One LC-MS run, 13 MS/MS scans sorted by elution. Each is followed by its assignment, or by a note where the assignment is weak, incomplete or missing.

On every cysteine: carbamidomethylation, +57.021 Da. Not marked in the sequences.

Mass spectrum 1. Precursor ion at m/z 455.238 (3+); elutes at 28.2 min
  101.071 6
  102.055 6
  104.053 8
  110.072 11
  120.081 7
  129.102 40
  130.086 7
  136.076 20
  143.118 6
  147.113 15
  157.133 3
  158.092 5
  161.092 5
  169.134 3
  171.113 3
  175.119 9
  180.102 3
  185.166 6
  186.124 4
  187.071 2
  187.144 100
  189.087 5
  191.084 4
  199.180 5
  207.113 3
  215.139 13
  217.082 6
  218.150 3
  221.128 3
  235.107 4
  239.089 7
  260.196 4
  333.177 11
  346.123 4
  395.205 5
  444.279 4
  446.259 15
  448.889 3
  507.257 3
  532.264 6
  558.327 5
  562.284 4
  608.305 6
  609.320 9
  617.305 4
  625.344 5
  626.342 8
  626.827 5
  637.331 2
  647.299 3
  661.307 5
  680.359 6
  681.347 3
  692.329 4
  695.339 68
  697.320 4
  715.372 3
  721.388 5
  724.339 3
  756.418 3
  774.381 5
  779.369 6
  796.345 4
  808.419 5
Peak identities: Imm-Y (136.076), Imm-H (110.072), y1 (175.119), Imm-E (102.055), y4 (532.264), y5 (661.307), y3 (395.205), y1-NH3 (158.092)
Interpretation: KTDEIIEHYGR isolated at M+3 (favoured)
Observed mass: 1362.692 Da (M+3 peak)

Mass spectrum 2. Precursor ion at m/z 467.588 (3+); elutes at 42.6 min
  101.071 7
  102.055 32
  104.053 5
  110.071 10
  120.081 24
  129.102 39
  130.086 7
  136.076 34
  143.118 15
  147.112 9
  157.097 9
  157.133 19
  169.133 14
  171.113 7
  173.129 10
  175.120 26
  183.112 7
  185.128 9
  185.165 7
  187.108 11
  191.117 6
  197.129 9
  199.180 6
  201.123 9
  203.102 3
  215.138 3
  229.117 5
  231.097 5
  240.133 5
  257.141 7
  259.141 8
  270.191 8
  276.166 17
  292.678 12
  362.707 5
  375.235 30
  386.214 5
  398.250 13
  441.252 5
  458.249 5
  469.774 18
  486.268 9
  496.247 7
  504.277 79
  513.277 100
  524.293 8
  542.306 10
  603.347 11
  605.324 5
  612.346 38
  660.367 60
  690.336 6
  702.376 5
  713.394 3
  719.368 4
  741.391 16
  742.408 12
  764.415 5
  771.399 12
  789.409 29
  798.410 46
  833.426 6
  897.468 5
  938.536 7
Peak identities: b4 (513.277), y4 (504.277), y6 (660.367), b7 (798.410), int GV-CO (129.102), b5 (612.346), Imm-E (102.055), y3 (375.235), y7 (789.409), y1 (175.120), y2 (276.166), b6 (741.391), b3 (398.250), y7-H2O (771.399), y5 (603.347), int VT-CO (173.129), int GV (157.097), int VT (201.123), y4-H2O (486.268), b2 (270.191), y2-NH3 (259.141), int VT-H2O (183.112), Imm-Q (101.071), b4++ (257.141), b4-NH3 (496.247), b3-NH3++ (191.117), int VE (229.117), a6 (713.394)
Interpretation: RIQN[Deamidated]VEGVEVTR (probable)
Observed mass: 1399.742 Da

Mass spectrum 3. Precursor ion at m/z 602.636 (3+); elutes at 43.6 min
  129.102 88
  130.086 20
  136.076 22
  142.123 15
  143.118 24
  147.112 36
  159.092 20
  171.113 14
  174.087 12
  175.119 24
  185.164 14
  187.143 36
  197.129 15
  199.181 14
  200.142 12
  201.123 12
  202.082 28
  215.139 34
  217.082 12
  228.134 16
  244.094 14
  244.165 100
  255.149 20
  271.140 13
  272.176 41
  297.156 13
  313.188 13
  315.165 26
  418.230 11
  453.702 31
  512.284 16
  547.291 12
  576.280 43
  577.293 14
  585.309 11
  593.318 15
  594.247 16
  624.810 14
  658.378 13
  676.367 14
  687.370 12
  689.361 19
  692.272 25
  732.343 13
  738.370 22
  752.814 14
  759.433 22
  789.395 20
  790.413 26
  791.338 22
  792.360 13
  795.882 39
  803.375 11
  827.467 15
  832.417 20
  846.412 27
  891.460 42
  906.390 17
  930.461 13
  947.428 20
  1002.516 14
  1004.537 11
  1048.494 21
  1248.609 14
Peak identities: y1-H2O (129.102), y16++ (795.882), y1 (147.112), a2 (187.143), b2 (215.139), y17++ (846.412), int GGIS (315.165), y15++ (738.370), y10 (1048.494), y8 (832.417), y9 (947.428), y1-NH3 (130.086), int GGI (228.134), b2-H2O (197.129), y12 (1248.609), y12++ (624.810), y4 (418.230)
Interpretation: LTDGGISITDKDGNPSSK isolated at M+1 (secure)
Observed mass: 1804.886 Da (M+1 peak)

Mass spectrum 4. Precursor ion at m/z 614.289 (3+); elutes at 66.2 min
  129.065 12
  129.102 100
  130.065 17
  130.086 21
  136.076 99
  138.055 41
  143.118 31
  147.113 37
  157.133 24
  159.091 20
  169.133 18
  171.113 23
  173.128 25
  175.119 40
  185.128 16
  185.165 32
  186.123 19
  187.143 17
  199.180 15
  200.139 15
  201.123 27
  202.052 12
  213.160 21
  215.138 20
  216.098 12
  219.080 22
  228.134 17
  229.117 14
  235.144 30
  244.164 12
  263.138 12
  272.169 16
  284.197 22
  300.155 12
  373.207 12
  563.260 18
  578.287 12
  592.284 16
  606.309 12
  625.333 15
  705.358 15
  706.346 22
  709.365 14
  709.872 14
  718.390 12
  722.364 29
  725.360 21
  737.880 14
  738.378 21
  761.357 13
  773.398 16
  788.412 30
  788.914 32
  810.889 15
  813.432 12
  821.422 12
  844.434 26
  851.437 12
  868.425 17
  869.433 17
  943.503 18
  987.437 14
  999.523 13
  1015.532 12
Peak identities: Imm-Y (136.076), y1 (175.119), y6 (722.364), b2 (219.080), y14++ (810.889), y13++ (761.357), y7 (821.422)
Interpretation: AM[Oxidation]VEAAYEHVGPVYMR isolated at M+2 (uncertain)
Observed mass: 1839.845 Da (M+2 peak)

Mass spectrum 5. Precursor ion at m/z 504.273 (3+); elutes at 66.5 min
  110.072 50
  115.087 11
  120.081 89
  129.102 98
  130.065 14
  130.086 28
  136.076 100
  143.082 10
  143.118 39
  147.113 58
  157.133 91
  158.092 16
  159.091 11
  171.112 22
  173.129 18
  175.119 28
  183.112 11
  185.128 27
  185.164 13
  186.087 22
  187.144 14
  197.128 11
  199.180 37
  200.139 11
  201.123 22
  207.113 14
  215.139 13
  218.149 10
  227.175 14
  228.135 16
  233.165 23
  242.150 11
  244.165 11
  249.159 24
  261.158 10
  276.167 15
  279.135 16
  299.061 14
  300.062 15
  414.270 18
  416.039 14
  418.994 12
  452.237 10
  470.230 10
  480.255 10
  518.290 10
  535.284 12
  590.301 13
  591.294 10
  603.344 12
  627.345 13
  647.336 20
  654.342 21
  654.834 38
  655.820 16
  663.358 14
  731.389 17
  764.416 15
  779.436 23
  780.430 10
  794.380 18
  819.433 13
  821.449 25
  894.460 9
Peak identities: y1-H2O (129.102), a2 (157.133), Imm-F (120.081), y1 (147.113), Imm-H (110.072), y11-NH3++ (654.834), y1-NH3 (130.086), b2 (185.128), y11-H2O++ (654.342), y4 (414.270), y11++ (663.358), y10-H2O++ (590.301), y7 (819.433), y9++ (535.284)
Interpretation: ALQQHIEEFPGLK isolated at M+1 (uncertain)
Observed mass: 1509.797 Da (M+1 peak)

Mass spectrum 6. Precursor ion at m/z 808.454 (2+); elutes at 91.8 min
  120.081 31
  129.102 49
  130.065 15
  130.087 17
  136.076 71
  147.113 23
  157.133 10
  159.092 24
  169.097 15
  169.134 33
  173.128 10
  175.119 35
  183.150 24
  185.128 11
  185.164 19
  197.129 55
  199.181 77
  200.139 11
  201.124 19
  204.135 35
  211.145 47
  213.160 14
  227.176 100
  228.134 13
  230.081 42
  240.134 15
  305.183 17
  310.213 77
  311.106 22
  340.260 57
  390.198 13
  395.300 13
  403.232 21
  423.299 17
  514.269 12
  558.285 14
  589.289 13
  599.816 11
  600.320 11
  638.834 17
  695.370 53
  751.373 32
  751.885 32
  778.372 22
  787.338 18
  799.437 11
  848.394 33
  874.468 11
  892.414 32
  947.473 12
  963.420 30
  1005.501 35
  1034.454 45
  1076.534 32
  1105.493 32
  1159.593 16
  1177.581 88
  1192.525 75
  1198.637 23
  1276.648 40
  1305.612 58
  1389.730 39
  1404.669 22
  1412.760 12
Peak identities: nothing assigned
Interpretation: unknown
Observed mass: 1614.893 Da

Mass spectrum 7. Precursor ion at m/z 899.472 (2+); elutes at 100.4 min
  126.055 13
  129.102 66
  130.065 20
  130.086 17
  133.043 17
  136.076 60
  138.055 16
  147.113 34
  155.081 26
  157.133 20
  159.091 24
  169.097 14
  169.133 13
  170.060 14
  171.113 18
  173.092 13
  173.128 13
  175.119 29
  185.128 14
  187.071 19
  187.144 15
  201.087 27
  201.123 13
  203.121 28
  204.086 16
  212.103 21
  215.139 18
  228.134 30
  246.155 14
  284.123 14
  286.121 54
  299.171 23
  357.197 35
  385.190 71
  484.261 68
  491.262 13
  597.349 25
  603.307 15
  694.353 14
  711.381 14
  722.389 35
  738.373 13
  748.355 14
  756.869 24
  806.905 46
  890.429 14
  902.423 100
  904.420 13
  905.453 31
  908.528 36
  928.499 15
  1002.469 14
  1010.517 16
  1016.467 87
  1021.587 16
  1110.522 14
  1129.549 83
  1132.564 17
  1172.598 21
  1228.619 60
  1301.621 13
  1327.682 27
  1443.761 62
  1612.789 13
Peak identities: y8 (902.423), y9 (1016.467), y10 (1129.549), int PGMV (385.190), int PGMVV (484.261), y11 (1228.619), int PGM (286.121), y15++ (806.905), y1 (175.119), y12 (1327.682), a2 (157.133), y5 (603.307), b2 (185.128), y2 (246.155), y15 (1612.789)
Interpretation: AIPGMVVINPSDDIEAR isolated at M+1 (secure)
Observed mass: 1796.929 Da (M+1 peak)

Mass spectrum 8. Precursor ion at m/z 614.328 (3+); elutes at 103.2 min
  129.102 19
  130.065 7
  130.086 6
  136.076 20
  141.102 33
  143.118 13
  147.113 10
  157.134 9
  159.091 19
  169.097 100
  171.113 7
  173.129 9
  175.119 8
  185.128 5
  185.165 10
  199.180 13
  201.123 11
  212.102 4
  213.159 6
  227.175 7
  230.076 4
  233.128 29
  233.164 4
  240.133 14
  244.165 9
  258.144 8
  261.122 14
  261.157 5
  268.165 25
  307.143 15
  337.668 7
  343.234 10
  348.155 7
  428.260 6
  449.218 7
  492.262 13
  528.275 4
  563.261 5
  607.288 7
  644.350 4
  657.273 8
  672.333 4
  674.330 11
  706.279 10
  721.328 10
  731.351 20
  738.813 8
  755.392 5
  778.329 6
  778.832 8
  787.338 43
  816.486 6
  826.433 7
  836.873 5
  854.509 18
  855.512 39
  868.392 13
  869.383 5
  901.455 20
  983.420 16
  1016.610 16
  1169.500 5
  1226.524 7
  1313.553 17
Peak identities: y8 (731.351), y10 (901.455), y1-H2O (129.102), a2 (199.180), y7 (674.330), y1 (147.113), y5 (449.218), b8 (826.433), y7++ (337.668), b2 (227.175), y1-NH3 (130.086), y3 (261.157), b7 (755.392), b5 (528.275)
Interpretation: LLEDGINAIGLGPQGMGGK isolated at M+1 (probable)
Observed mass: 1839.962 Da (M+1 peak)

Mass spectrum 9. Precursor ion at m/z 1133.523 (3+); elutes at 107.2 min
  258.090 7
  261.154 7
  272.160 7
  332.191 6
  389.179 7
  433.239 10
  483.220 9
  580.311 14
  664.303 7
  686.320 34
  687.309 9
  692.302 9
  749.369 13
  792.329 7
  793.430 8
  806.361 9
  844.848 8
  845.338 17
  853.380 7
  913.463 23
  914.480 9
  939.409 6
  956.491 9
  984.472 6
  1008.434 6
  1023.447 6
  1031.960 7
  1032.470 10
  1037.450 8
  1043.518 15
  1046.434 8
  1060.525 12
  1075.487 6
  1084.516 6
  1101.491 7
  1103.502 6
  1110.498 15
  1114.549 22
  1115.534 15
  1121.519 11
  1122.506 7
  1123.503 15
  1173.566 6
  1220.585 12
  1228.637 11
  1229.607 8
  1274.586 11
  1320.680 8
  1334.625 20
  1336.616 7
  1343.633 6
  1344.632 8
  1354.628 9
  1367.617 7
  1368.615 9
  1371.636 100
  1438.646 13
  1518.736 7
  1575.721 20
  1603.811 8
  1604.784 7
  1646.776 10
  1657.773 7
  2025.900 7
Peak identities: y12 (1371.636), y12++ (686.320), y10 (1114.549), y14 (1575.721), b11 (1334.625), y9 (1043.518), y5 (580.311), b10 (1220.585), b9 (1121.519), y11 (1274.586), y4 (433.239), y15 (1646.776), y19++ 13C (1032.470), b5-H2O (687.309), b6 (806.361), y8 (956.491), y12-NH3 (1354.628), y7 (793.430), y2 (261.154), b18 (2025.900), y19++ (1031.960), int PC (258.090), y3 (332.191), y19-NH3++ (1023.447), b9-H2O (1103.502), b8 (1008.434)
Interpretation: SYKYYTDSIVNPDGFAGFPCASYNVFTANK isolated at M+2 (secure)
Protein's organism: Homo sapiens
Observed mass: 3397.547 Da (M+2 peak)

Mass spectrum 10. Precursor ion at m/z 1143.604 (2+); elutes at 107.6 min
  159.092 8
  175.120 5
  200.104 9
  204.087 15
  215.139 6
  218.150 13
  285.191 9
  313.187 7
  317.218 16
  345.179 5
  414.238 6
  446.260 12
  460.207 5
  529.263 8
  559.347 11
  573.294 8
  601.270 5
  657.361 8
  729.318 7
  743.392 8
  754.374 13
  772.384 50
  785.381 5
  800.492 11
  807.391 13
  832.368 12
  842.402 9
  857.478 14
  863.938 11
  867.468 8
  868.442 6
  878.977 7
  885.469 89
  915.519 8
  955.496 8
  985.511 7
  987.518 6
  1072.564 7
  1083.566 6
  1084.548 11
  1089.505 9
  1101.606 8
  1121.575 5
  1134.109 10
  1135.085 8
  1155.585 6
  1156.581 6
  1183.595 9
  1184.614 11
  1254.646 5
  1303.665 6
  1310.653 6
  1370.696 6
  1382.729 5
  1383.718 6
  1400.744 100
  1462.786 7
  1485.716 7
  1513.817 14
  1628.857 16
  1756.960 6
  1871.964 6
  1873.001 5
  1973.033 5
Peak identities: y12 (1400.744), b9 (885.469), b8 (772.384), y3 (317.218), y14 (1628.857), y13 (1513.817), a9 (857.478), b15++ (807.391), b8-H2O (754.374), y2 (218.150), y4 (446.260), y5 (559.347), b12 (1184.614), b16++ (863.938), y7 (800.492), precursor-H2O++ (1134.109), a4 (285.191), b3 (200.104), b6 (529.263), Imm-W (159.092), b9-H2O (867.468), b7 (657.361), y8 (915.519), y9 (1101.606), y15++ (878.977), b4 (313.187), int PTTWDQ (729.318), b14 (1485.716), y12-NH3 (1383.718), y15 (1756.960), b9-NH3 (868.442), b5 (414.238), int LT (215.139), y16 (1871.964), b11 (1083.566), b13 (1370.696), y12-H2O (1382.729), int TDK (345.179), int TDKD (460.207), y17 (1973.033)
Interpretation: AAGLTDKDIPTTWDQLLEVAK isolated at M+1 (secure)
Observed mass: 2285.193 Da (M+1 peak)

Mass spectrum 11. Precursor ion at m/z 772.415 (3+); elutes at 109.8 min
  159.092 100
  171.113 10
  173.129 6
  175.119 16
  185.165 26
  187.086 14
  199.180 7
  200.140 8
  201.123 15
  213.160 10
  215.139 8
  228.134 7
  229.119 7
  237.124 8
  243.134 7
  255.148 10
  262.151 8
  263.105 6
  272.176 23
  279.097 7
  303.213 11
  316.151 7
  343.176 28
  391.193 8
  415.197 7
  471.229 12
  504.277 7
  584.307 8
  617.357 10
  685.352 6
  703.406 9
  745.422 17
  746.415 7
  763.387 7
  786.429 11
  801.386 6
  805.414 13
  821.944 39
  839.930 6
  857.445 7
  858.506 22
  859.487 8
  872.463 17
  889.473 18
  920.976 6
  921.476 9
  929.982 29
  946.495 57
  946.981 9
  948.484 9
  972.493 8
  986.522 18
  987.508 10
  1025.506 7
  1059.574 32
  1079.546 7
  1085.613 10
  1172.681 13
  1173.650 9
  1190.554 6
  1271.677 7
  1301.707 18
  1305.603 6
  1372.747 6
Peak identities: Imm-W (159.092), y9 (946.495), y15++ (821.944), y10 (1059.574), y17++ (929.982), b3 (343.176), y12 (1301.707), y8 (889.473), y18++ (986.522), y16++ (872.463), y1 (175.119), int LD-CO (201.123), int PMIE (471.229), y2 (303.213), int LG (171.113), y6 (703.406), y17-NH3++ (921.476), int PMIEI (584.307), int TI (215.139), int WLD (415.197), int LD (229.119), int LGG (228.134), int IE (243.134), y17-H2O++ (920.976)
Interpretation: GVWLDTPMIEILGGEGTIEKR isolated at M+1 (secure)
Observed mass: 2314.223 Da (M+1 peak)

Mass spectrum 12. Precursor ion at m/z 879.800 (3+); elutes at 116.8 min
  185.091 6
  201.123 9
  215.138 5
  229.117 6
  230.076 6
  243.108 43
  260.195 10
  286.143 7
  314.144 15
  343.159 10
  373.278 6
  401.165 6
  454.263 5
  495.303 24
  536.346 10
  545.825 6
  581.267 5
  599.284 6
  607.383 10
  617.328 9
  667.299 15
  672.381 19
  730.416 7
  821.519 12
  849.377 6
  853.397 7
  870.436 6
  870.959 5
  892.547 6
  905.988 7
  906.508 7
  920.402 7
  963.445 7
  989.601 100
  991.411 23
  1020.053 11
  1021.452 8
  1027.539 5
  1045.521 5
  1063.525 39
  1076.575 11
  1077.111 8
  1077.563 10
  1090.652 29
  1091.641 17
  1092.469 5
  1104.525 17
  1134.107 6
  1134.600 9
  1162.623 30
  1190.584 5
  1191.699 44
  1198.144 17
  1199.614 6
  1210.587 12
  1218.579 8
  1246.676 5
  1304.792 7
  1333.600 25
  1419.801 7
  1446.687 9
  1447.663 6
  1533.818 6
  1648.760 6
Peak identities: nothing assigned
Interpretation: unidentified
Observed mass: 2636.378 Da

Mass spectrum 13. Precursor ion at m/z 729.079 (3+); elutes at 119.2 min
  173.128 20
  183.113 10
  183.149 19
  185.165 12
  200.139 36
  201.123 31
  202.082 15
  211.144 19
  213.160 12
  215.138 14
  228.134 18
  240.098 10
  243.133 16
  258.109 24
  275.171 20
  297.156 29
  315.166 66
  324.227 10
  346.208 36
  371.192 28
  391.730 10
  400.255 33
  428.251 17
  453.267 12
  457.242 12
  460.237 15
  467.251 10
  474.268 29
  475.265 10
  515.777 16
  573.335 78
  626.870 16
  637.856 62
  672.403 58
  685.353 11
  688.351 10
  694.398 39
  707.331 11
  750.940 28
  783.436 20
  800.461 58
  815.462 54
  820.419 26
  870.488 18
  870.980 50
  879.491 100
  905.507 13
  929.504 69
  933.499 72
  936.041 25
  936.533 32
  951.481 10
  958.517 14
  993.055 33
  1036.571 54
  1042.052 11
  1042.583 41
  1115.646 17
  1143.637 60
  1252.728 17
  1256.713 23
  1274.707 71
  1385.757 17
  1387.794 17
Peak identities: nothing assigned
Interpretation: no peptide assigned
Observed mass: 2184.215 Da

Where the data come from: Enzyme: trypsin.